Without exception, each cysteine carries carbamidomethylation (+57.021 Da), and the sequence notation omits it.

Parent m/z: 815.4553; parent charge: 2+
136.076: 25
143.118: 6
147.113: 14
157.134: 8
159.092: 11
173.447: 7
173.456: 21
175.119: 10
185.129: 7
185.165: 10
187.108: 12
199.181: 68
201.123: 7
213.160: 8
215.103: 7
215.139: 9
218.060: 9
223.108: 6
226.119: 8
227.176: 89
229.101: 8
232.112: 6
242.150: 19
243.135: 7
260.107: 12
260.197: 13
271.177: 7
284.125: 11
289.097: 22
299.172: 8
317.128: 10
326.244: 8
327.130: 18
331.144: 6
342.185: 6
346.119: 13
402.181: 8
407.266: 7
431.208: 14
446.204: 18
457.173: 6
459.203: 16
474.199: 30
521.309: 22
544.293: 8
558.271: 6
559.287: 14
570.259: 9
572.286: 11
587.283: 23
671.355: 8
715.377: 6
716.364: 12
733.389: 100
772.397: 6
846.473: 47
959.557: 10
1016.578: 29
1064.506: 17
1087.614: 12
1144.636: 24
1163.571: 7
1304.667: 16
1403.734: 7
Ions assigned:
147.113	y(1) +K
260.197	y(2) +I
407.266	y(3) +F
521.309	y(4) +N
733.389	y(6) +PD
846.473	y(7) +L
959.557	y(8) +I
1016.578	y(9) +G
1087.614	y(10) +A
1144.636	y(11) +G
1304.667	y(12) +C
1403.734	y(13) +V
227.176	b(2) +IL
326.244	b(3) +V
671.355	b(7)
715.377	y(6)-H2O
716.364	y(6)-NH3
199.181	a(2)
185.165	internal LV-CO
213.160	internal LV
218.060	internal CG
232.112	internal VC-CO
242.150	internal AGI
260.107	internal VC
289.097	internal CGA
299.172	internal GAGI
317.128	internal VCG
327.130	internal PDN
346.119	internal CGAG
474.199	internal PDNF
587.283	internal PDNFI
ID: ILVCGAGILPDNFIK
Posterior probability: 99%
Modified residues: only the fixed ones
Chemical formula: C75H124N18O20S
Calculated monoisotopic mass: 1628.8960 Da
Mass error: +0.0 ppm
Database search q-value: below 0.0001
From protein: phosphoribosylglycinamide formyltransferase 1 (purN, D5RFG8)
Residues: 88-102
Observed mass: 1628.896 Da
Order taken from the database: P10-D11

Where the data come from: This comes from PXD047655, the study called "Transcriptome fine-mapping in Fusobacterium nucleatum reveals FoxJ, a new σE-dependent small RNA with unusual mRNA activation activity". The analysed material came from Fusobacterium nucleatum subsp. nucleatum ATCC 23726. Sample conditions: strain: ATCC 23726; material: cells; genome: NZ_CP028109.1. The sample was digested using trypsin. Measured on Orbitrap Fusion (HCD).